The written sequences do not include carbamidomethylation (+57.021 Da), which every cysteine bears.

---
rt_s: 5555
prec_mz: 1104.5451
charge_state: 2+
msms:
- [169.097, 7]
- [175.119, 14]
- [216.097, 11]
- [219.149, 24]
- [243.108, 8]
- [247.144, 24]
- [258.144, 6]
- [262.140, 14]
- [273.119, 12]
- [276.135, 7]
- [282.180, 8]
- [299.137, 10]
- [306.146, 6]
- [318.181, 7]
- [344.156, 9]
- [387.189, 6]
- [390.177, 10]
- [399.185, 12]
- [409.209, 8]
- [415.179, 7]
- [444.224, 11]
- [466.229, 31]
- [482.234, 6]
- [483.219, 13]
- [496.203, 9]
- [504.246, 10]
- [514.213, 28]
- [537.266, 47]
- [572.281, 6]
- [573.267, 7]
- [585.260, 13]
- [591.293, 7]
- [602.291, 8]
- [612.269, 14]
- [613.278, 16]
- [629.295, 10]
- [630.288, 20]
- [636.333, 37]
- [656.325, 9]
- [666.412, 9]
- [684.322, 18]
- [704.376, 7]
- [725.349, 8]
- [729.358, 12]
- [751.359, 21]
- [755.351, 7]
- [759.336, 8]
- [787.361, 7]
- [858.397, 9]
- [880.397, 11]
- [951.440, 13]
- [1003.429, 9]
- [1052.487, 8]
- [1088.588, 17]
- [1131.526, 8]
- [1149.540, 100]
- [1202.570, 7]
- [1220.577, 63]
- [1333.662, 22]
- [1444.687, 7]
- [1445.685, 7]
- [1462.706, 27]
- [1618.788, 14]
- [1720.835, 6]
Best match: VFAGNTGVEIAPTAEDVAGFDK, probability 99%
PTMs: none; Formula: C98H150N24O34; Calculated monoisotopic mass: 2207.0746 Da; Precursor error: +0.5 ppm; Intensity explained: 75%; Bond coverage: 16 of 21; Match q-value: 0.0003; Measured neutral mass: 2207.076 Da
Ions assigned: 1149.540 -> y11+ | 1220.577 -> y12+ | 537.266 -> y5+ | 636.333 -> y6+ | 466.229 -> y4+ | 514.213 -> internal-PTAED | 1462.706 -> y14+ | 219.149 -> a2+ | 247.144 -> b2+ | 1333.662 -> y13+ | 751.359 -> y7+ | 630.288 -> b7-NH3+ | 613.278 -> internal-PTAEDV | 262.140 -> y2+ | 1618.788 -> y16+ | 951.440 -> y9+ | 399.185 -> internal-PTAE | 273.119 -> internal-GNT | 729.358 -> b8-NH3+ | 880.397 -> y8+ | 216.097 -> internal-NT | 390.177 -> internal-FAGN | 344.156 -> internal-AGNT | 858.397 -> b9-NH3+ | 409.209 -> y3+ | 243.108 -> internal-AGN | 1131.526 -> y11-H2O+ | 282.180 -> internal-IAP | 1052.487 -> y10+ | 276.135 -> internal-FAG | 1445.685 -> y14-NH3+ | 573.267 -> b6-NH3+ | 415.179 -> internal-AEDV | 318.181 -> b3+ | 1444.687 -> y14-H2O+ | 1202.570 -> y12-H2O+ | 169.097 -> internal-AP | 387.189 -> internal-TGVE | 572.281 -> b6-H2O+ | 258.144 -> internal-TGV

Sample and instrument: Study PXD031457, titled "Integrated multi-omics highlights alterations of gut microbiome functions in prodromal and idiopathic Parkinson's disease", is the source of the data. Experimental condition: organism: human gut metagenome; material: feces. Enzyme used for proteolysis: trypsin. Acquisition instrument: Q Exactive HF.